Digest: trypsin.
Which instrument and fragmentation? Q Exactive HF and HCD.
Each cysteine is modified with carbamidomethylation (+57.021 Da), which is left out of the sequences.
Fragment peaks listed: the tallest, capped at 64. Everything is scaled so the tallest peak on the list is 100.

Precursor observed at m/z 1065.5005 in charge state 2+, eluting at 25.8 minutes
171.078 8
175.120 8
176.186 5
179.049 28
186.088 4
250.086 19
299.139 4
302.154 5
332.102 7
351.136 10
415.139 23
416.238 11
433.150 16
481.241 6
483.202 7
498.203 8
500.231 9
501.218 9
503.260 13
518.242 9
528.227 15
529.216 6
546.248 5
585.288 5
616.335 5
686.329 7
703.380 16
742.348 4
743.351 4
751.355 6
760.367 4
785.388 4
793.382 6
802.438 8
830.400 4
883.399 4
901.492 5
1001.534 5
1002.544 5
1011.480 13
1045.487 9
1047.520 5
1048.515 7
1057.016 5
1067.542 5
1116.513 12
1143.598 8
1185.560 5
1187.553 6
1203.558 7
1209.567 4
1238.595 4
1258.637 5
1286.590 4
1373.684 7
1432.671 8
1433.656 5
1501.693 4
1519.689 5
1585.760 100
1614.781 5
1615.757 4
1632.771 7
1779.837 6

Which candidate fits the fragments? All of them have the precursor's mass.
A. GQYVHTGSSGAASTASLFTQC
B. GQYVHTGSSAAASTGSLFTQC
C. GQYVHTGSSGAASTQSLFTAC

C
Ion matches (b and y): 8 for A, 5 for B and 14 for C.

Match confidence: 90%
Labelled peaks: 179.049: y1, 250.086: y2, 351.136: y3, 498.203: y4, 186.088: b2, 585.288: b5, 686.329: b6, 743.351: b7, 1045.487: b11, 1116.513: b12, 1203.558: b13, 1519.689: b16, 1632.771: b17, 1779.837: b18, 1286.590: b14-H2O, 1615.757: b17-NH3